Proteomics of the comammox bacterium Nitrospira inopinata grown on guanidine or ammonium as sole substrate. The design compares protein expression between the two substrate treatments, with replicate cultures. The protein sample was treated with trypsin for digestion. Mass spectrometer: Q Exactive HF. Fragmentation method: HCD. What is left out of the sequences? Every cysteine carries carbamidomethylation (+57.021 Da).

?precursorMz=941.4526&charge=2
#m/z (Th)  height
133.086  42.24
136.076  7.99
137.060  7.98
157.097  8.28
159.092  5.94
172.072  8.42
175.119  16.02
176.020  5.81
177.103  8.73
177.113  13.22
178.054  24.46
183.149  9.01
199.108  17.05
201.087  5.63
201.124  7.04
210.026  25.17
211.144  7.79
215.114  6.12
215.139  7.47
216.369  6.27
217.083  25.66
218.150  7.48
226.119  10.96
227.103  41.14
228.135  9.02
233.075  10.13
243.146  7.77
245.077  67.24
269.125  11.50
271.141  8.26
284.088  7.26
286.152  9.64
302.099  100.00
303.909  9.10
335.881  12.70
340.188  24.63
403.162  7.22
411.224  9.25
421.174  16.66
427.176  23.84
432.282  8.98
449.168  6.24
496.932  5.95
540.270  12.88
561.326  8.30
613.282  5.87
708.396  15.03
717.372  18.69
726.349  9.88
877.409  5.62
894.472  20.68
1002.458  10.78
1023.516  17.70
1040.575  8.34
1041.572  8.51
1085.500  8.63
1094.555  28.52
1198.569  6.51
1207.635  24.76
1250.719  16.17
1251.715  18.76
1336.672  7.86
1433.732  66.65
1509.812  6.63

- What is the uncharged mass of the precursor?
  Using (m/z − 1.00728) × 2, the mass is 1880.891 Da.

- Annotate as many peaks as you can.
  - y2, 218.15
- y4, 432.28
- y5, 561.33
- y6, 708.40
- y7, 894.47
- y8, 1023.52
- y9, 1094.56
- y10, 1207.64
- y11, 1336.67
- y12, 1433.73
- y12^2, 717.37
- b2, 245.08
- b3, 302.10
- b4, 449.17
- y2-NH3, 201.12
- b3-H2O, 284.09
- a2, 217.08
- a4, 421.17
- int. PE-CO, 199.11
- int. AE, 201.09
- int. TL, 215.14
- int. PE, 227.10
- int. PEL, 340.19
- int. PELA, 411.22
- int. PELAE, 540.27
- int. PELAEW, 726.35
- imm. W, 159.09

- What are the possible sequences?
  {"DEGFPELAEWFETLAK": 0.99}

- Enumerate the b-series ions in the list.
  b2, b3 and b4.

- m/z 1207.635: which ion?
  The peak at m/z 1207.635 is the ion y10, which here means the last 10 residues (LAEWFETLAK), charge 1+.

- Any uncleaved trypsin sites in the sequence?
  There are none.

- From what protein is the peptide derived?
  Rubrerythrin (rbr, A0A0S4KSY1), residues 108 to 123.